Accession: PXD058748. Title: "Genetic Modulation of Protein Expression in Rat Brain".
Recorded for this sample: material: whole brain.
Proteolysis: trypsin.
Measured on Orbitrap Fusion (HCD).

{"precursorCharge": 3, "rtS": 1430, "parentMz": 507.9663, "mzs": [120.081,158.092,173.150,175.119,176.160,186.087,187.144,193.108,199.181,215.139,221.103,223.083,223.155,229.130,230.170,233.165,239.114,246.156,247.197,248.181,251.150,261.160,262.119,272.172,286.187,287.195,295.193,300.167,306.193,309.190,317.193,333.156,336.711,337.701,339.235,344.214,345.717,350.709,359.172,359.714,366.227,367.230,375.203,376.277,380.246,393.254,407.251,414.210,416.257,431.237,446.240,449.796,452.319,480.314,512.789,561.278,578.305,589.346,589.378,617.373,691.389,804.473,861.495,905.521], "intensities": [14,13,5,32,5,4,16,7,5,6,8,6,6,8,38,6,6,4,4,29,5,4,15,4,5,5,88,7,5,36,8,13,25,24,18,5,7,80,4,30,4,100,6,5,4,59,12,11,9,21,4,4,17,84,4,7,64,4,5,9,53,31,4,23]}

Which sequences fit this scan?
* [TMT6plex]-HLHTLIFNAAR | 99%

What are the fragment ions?
120.081,immonium F
158.092,y1-NH3
175.119,y1
186.087,NA internal
187.144,TL-CO internal
215.139,TL internal
221.103,HT-H2O internal
223.155,LH-CO internal
229.130,y2-NH3
230.170,intact tag
233.165,IF-CO internal
239.114,HT internal
246.156,y2
251.150,LH internal
261.160,IF internal
262.119,FN internal
300.167,y3-NH3
309.190,b3(2+)
317.193,y3
333.156,FNA internal
339.235,a1
350.709,b4-H2O(2+)
359.714,b4(2+)
367.230,b1
375.203,IFN internal
407.251,b5-H2O(2+)
414.210,y4-NH3
416.257,b5(2+)
431.237,y4
446.240,IFNA internal
452.319,a2
480.314,b2
512.789,y9-H2O(2+)
561.278,y5-NH3
578.305,y5
589.378,a3
617.373,b3
691.389,y6
804.473,y7
905.521,y8

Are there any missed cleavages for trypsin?
There are none.

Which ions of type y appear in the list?
y1, y2, y3, y4, y5, y6, y7 and y8.

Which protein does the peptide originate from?
5'-nucleotidase domain containing 3 (Nt5dc3, D3ZAI6), residues 111 to 121.